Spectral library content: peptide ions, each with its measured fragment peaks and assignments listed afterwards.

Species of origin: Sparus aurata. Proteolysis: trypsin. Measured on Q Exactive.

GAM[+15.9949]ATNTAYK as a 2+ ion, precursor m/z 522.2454
MZ 768.391 INT 55 [y7] | MZ 697.353 INT 41 [y6] | MZ 596.905 INT 15 | MZ 485.228 INT 16 | MZ 482.264 INT 28 [y4] | MZ 481.745 INT 17 | MZ 466.121 INT 14 | MZ 449.209 INT 17 [y8-18(2+)] | MZ 426.220 INT 32 | MZ 417.034 INT 19 |
MZ 374.983 INT 15 | MZ 346.974 INT 16 | MZ 310.177 INT 37 [y2] | MZ 301.060 INT 100 | MZ 299.063 INT 72 | MZ 276.102 INT 14 [b3] | MZ 223.064 INT 20 | MZ 219.265 INT 15 | MZ 219.081 INT 37 | MZ 199.344 INT 15 |
MZ 196.557 INT 20 | MZ 191.086 INT 20 | MZ 167.056 INT 56 | MZ 157.351 INT 15 | MZ 149.046 INT 18 | MZ 147.114 INT 60 [y1] | MZ 144.409 INT 17 | MZ 142.107 INT 15 | MZ 130.087 INT 37 [y1-17] | MZ 129.103 INT 38 [y1-18] |
MZ 129.067 INT 41 [b2] | MZ 120.048 INT 22 | MZ 110.563 INT 14 | MZ 110.072 INT 47 | MZ 101.072 INT 44 [a2] | MZ 91.058 INT 43 | MZ 87.359 INT 14 | MZ 84.082 INT 30 [imm K-17] | MZ 84.045 INT 17 | MZ 74.061 INT 28 [imm T]
Confidence in the match: 99%